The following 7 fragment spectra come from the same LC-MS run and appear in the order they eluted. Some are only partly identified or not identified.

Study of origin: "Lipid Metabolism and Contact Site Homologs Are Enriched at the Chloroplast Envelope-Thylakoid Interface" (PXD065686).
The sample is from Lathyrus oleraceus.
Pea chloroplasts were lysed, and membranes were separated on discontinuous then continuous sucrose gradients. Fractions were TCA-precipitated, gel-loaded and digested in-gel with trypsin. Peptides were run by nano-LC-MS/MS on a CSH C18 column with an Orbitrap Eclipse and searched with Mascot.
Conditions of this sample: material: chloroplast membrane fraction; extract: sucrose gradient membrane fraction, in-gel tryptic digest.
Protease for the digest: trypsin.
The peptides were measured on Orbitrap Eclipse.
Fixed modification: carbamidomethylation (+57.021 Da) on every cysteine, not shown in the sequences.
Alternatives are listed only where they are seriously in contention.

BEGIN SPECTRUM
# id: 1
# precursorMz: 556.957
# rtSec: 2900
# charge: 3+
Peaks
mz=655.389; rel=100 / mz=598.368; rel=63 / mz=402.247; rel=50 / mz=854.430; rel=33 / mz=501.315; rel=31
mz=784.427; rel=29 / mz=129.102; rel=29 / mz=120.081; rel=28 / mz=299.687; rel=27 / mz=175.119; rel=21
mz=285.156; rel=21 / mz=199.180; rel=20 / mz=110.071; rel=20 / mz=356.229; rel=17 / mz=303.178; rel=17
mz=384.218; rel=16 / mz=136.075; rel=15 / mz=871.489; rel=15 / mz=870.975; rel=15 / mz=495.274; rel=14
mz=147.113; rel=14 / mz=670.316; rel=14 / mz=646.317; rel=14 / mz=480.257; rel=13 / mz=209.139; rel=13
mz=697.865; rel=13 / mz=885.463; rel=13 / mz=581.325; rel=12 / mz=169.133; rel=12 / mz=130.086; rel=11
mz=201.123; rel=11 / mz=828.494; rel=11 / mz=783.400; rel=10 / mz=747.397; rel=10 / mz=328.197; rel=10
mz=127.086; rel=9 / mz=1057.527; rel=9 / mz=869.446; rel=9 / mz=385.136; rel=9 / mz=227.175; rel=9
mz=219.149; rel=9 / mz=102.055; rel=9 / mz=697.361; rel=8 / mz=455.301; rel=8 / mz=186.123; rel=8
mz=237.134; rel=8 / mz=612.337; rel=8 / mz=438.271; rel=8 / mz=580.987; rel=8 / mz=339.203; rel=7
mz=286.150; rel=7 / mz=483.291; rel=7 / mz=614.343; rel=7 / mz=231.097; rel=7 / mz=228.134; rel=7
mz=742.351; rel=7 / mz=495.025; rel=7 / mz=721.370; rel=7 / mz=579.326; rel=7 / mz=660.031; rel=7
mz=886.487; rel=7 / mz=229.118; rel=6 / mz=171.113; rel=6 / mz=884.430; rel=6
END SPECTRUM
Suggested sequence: LGNVVEGN(deam)TEGPVVQR 90%
Share of listed intensity explained: 46%
Fragment matches: imm(E) (102.055) | b2 (171.113) | y1 (175.119) | VE-CO internal (201.123) | VQ internal (228.134) | VE internal (229.118) | TE internal (231.097) | b3 (285.156) | y2-NH3 (286.150) | y5++ (299.687) | y2 (303.178) | y6++ (328.197) | y3 (402.247) | a5 (455.301) | b5 (483.291) | y4 (501.315) | y5 (598.368) | b6 (612.337) | y6 (655.389) | y7 (784.427) | y10 (1057.527)

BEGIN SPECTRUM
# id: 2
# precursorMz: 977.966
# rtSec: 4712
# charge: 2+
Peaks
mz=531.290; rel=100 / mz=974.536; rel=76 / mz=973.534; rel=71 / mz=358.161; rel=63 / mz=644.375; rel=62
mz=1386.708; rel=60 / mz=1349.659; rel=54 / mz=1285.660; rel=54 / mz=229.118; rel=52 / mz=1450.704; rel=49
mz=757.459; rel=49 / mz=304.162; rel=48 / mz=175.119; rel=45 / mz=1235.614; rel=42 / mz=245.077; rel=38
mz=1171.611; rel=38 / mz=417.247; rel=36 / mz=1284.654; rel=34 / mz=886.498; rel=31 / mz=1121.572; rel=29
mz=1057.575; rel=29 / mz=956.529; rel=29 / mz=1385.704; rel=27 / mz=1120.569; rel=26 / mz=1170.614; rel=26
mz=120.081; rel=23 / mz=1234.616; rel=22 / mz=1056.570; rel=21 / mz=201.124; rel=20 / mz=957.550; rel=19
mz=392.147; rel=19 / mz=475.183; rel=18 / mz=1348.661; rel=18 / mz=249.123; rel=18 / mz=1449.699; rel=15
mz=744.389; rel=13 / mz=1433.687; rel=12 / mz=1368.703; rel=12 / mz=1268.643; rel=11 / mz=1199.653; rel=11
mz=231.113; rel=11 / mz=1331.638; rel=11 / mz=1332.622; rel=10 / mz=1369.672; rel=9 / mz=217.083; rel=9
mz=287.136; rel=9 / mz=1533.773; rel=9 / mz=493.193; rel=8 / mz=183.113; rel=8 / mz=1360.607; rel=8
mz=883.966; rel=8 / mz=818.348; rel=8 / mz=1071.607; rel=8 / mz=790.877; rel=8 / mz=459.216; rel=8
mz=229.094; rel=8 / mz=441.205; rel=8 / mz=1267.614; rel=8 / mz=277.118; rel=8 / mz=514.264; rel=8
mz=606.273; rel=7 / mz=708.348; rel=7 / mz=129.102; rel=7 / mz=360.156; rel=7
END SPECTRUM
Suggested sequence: IDEFTNNM(ox)SELLNIER as its M+1 isotope 99%
Share of listed intensity explained: 85%
Taxon: Pisum sativum
Fragment matches: imm(F) (120.081) | y1 (175.119) | a2 (201.124) | SE internal (217.083) | NN internal (229.094) | b2 (229.118) | FT-H2O internal (231.113) | DE internal (245.077) | FT internal (249.123) | EF internal (277.118) | y2-NH3 (287.136) | y2 (304.162) | b3 (358.161) | DEF internal (392.147) | y3 (417.247) | DEFT internal (493.193) | y4-NH3 (514.264) | y4 (531.290) | b5 (606.273) | y5 (644.375) | y6 (757.459) | y7 (886.498) | y8 (973.534) | y8 iso1 (974.536) | y9-CH4SO (1056.570) | y9-CH4SO iso1 (1057.575) | y9 (1120.569) | y9 iso1 (1121.572) | y10-CH4SO (1170.614) | y10-CH4SO iso1 (1171.611) | y10 (1234.616) | y10 iso1 (1235.614) | y11-CH4SO (1284.654) | y11-CH4SO iso1 (1285.660) | y11-NH3 (1331.638) | y11 (1348.661) | y11 iso1 (1349.659) | y12-CH4SO (1385.704) | y12-CH4SO iso1 (1386.708) | y12 (1449.699) | y12 iso1 (1450.704)

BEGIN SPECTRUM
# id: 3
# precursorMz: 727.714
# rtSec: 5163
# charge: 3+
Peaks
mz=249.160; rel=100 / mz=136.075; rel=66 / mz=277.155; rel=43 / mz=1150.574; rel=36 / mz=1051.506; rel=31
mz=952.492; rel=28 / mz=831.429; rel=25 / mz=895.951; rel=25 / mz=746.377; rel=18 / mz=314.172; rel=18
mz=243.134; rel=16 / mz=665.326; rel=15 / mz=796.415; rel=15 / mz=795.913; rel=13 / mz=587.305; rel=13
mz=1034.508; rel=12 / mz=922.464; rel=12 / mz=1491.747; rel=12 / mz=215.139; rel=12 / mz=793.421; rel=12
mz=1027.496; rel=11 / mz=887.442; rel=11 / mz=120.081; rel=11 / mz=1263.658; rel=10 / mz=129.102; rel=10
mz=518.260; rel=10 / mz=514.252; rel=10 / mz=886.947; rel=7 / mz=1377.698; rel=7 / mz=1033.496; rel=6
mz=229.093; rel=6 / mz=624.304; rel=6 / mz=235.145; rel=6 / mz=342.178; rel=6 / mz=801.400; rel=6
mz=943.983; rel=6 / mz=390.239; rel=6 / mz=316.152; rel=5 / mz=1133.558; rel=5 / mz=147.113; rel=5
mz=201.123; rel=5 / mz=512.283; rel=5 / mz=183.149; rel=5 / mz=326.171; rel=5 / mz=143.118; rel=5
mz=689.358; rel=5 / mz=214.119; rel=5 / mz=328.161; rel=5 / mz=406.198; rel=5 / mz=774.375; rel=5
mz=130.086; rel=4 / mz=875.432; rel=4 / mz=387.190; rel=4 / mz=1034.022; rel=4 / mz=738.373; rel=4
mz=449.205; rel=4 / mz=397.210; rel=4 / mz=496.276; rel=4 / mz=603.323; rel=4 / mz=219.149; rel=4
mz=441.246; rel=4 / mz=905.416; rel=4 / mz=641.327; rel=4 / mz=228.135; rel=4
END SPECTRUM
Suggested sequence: LYLEAVNNLVEEKFNQEK as its M+1 isotope 99%
Share of listed intensity explained: 85%
Taxon: Pisum sativum
Fragment matches: imm(F) (120.081) | y1-H2O (129.102) | y1-NH3 (130.086) | imm(Y) (136.075) | y1 (147.113) | VN internal (214.119) | LE-CO internal (215.139) | NL internal (228.135) | NN internal (229.093) | LE internal (243.134) | a2 (249.160) | b2 (277.155) | LEA internal (314.172) | VNN internal (328.161) | NNL internal (342.178) | y3-NH3 (387.190) | b3 (390.239) | y6++ (397.210) | YLE internal (406.198) | VNNL internal (441.246) | y4 (518.260) | y5 (665.326) | y11++ (689.358) | y12++ (746.377) | y6 (793.421) | y13++ (795.913) | y13++ iso1 (796.415) | y14++ (831.429) | y15-H2O++ (886.947) | y15-NH3++ (887.442) | y15++ (895.951) | y7 (922.464) | b16-H2O++ (943.983) | y16++ (952.492) | y8-H2O (1033.496) | y17++ (1034.022) | y8-H2O iso1 (1034.508) | y8 (1051.506) | y9-NH3 (1133.558) | y9 (1150.574) | y10 (1263.658) | y11 (1377.698) | y12 (1491.747)

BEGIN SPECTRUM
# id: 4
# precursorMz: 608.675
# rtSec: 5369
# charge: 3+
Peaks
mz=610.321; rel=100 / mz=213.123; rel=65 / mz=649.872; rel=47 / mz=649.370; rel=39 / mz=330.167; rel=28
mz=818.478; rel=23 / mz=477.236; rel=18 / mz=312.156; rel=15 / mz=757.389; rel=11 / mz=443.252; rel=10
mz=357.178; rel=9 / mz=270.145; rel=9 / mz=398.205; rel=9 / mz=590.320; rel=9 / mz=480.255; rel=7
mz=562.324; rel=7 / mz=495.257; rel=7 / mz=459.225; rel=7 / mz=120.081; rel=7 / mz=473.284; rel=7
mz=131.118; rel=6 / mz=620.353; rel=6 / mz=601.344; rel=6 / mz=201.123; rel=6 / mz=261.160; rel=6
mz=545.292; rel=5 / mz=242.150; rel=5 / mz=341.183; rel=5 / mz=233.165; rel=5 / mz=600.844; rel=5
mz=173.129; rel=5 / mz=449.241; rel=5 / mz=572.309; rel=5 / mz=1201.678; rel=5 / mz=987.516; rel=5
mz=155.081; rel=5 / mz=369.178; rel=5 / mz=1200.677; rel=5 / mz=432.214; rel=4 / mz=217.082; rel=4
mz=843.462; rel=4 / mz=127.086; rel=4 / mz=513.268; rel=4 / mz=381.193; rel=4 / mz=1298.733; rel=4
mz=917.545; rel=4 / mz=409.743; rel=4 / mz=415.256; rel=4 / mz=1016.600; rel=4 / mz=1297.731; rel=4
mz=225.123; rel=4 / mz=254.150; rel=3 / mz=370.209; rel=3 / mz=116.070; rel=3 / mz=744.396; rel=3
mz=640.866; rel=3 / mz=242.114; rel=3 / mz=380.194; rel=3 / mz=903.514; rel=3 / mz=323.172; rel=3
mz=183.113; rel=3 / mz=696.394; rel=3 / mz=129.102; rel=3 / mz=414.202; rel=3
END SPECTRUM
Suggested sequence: LQN(deam)GIPPWVPLKGFEK 85%
Share of listed intensity explained: 28%
Taxon: Pisum sativum
Fragment matches: imm(F) (120.081) | y1-H2O (129.102) | b2-NH3 (225.123) | b2 (242.150) | b3 (357.178) | y7++ (409.743) | b4 (414.202) | y10++ (600.844) | y10++ iso1 (601.344) | y11++ (649.370) | y11++ iso1 (649.872) | y7 (818.478) | y8 (917.545) | y10 (1200.677) | y10 iso1 (1201.678) | y11 (1297.731) | y11 iso1 (1298.733)

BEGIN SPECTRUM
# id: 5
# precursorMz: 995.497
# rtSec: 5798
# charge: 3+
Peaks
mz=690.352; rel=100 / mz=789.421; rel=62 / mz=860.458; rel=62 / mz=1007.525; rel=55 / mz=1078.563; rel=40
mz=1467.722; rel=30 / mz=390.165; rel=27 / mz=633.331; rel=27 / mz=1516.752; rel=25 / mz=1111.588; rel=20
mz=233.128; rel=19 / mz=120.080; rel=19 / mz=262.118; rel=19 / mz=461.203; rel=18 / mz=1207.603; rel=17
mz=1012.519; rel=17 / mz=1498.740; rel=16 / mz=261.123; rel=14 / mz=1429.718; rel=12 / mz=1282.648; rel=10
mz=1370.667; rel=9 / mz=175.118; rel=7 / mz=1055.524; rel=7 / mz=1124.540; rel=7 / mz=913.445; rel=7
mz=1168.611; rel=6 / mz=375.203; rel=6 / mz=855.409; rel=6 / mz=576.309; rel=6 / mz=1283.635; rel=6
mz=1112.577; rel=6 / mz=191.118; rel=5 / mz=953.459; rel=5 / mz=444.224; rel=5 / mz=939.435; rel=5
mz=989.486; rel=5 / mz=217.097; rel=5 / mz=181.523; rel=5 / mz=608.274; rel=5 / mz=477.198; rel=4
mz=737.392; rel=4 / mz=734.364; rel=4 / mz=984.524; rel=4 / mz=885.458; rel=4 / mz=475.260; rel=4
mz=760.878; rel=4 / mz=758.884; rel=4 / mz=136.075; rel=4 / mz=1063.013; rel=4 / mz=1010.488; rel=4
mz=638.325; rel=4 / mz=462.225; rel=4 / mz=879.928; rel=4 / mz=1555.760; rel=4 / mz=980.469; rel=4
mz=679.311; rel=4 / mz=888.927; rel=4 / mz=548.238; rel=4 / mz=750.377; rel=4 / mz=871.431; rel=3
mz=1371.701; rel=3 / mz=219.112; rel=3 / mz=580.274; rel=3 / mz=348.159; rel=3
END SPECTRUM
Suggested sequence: FNLSLSGGHVVGNFSPYEAFAVGGTNSVR as its M+1 isotope 99%
Share of listed intensity explained: 89%
Taxon: Pisum sativum
Fragment matches: imm(F) (120.080) | imm(Y) (136.075) | y1 (175.118) | AF-CO internal (191.118) | AF internal (219.112) | PY-CO internal (233.128) | PY internal (261.123) | b2 (262.118) | b3 (375.203) | PYE internal (390.165) | b4-H2O (444.224) | PYEA internal (461.203) | y4 (475.260) | SPYE internal (477.198) | y5 (576.309) | PYEAF internal (608.274) | y6 (633.331) | PYEAFA internal (679.311) | y7 (690.352) | y14++ (734.364) | b15++ (758.884) | y8 (789.421) | y9 (860.458) | b17-H2O++ (879.928) | a9 (885.458) | b9 (913.445) | b18++ (953.459) | b19-NH3++ (980.469) | a10 (984.524) | parent-NH3+++ (989.486) | y10 (1007.525) | b10 (1012.519) | y11 (1078.563) | b11 (1111.588) | y22-NH3++ (1124.540) | b12 (1168.611) | y12 (1207.603) | b13 (1282.648) | y13 (1370.667) | b14 (1429.718) | y14 (1467.722) | b15-H2O (1498.740) | b15 (1516.752)

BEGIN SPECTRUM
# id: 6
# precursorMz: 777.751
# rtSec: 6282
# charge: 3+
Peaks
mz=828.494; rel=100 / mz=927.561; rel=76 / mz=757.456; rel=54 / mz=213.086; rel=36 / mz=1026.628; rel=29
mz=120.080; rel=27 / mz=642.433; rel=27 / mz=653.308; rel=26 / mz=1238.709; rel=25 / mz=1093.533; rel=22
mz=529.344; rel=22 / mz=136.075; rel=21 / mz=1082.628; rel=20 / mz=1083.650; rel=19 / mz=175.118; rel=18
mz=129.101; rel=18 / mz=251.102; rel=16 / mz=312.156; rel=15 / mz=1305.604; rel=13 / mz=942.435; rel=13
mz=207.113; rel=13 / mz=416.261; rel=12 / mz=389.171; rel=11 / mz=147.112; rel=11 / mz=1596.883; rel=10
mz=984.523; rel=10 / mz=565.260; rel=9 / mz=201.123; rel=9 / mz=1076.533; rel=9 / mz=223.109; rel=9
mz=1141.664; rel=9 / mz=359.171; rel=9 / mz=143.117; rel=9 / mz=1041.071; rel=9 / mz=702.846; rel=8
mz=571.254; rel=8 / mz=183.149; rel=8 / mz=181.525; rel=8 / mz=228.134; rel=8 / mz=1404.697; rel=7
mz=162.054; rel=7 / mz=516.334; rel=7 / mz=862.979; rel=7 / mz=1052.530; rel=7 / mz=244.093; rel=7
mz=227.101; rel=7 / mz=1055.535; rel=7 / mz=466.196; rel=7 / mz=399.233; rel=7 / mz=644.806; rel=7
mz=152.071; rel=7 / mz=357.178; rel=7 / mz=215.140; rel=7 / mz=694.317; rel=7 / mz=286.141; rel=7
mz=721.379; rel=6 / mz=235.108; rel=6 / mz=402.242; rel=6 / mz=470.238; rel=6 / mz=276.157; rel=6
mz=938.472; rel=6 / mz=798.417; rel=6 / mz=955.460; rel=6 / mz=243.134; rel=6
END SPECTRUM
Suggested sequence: unknown

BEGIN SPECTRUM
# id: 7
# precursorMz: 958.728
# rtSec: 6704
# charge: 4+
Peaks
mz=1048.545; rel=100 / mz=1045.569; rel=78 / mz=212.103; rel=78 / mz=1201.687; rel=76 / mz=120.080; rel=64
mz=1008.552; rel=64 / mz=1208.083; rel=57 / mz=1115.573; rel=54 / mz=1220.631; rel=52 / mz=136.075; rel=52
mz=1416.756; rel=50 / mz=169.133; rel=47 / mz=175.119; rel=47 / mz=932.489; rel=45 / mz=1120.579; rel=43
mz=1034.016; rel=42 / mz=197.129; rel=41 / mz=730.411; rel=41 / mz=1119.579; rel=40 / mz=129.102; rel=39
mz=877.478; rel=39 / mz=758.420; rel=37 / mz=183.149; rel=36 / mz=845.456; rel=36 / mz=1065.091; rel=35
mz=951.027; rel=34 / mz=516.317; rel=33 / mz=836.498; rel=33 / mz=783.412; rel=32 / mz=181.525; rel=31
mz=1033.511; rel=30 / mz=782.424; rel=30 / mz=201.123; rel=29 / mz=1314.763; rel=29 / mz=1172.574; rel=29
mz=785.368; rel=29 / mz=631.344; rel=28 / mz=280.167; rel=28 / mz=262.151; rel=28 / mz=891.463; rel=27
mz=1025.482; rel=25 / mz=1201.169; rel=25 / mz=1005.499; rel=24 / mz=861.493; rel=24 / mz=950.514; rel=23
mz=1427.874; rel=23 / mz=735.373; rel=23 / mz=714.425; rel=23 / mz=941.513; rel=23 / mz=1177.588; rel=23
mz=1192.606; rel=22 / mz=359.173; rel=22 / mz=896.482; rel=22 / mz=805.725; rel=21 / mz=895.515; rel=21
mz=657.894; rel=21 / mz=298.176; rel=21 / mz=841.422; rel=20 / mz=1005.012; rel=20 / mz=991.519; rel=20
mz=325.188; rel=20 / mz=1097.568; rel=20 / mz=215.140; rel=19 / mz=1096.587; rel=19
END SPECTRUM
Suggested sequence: IKDNPNVDECVFHIVLDGYNAPVTAGNFVDLVER as its M+2 isotope 75% / IKDNPNVDECVFHIVLDGYN(deam)APVTAGNFVDLVER as its M+1 isotope 5%
Either deamidation, or the instrument picked a heavier isotope.
Fragment matches under the best match: imm(F) (120.080) | imm(Y) (136.075) | y1 (175.119) | PVT-H2O internal (280.167) | PVT internal (298.176) | y4 (516.317) | y5 (631.344) | y6 (730.411) | y7 (877.478) | y8 (991.519) | b17++ (1005.012) | b9 (1025.482) | b18++ (1033.511) | b18++ iso1 (1034.016) | y9 (1048.545) | y10 (1119.579) | y10 iso1 (1120.579) | y11 (1220.631) | y13 (1416.756)